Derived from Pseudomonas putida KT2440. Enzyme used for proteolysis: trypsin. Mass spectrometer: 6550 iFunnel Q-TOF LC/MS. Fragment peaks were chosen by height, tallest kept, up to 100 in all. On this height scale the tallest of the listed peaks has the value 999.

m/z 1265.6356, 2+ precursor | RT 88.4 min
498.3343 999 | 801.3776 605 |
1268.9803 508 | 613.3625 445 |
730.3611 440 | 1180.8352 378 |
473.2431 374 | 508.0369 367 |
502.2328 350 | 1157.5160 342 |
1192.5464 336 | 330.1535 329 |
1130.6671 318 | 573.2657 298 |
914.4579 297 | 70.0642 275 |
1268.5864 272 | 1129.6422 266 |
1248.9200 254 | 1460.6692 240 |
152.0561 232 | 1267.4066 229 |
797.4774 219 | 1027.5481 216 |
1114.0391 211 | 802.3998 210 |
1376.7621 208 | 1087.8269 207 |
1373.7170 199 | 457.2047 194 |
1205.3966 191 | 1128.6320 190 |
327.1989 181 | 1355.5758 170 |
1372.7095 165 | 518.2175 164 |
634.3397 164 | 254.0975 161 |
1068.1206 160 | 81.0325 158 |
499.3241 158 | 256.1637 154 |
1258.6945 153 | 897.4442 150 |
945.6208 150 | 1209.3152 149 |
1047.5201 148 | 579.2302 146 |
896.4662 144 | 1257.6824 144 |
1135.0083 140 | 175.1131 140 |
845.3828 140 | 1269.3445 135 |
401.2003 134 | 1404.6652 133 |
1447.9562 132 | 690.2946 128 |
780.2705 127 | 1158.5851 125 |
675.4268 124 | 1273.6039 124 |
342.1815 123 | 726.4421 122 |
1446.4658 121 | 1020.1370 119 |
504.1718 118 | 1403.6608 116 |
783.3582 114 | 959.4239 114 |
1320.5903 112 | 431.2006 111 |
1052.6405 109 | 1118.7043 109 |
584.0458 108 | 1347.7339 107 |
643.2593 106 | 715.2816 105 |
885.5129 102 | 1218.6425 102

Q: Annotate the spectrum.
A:
m/z 498.3343: y4
m/z 613.3625: y5 +D
m/z 726.4421: y6 +L
m/z 797.4774: y7 +A
m/z 1128.6320: y10 +PFS
m/z 1257.6824: y11 +E
m/z 1372.7095: y12 +D
m/z 256.1637: b3 +ALA
m/z 502.2328: b5 +MD
m/z 573.2657: b6 +A
m/z 801.3776: b8 +DI
m/z 914.4579: b9 +L
m/z 1027.5481: b10 +L
m/z 1158.5851: b11 +M
m/z 1273.6039: b12 +D
m/z 783.3582: b8-H2O
m/z 896.4662: b9-H2O
m/z 473.2431: int LLMD
m/z 70.0642: immonium P
m/z 1129.6422: y10 isotope
m/z 1258.6945: y11 isotope
m/z 1373.7170: y12 isotope

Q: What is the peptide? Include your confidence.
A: {"ALAMDADILLMDEPFSALDPLIR": "99%"}

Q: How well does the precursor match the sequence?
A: By calculation the m/z is 1265.6502, which means an error of -11.6 ppm.

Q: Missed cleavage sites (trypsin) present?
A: Missed sites: 0.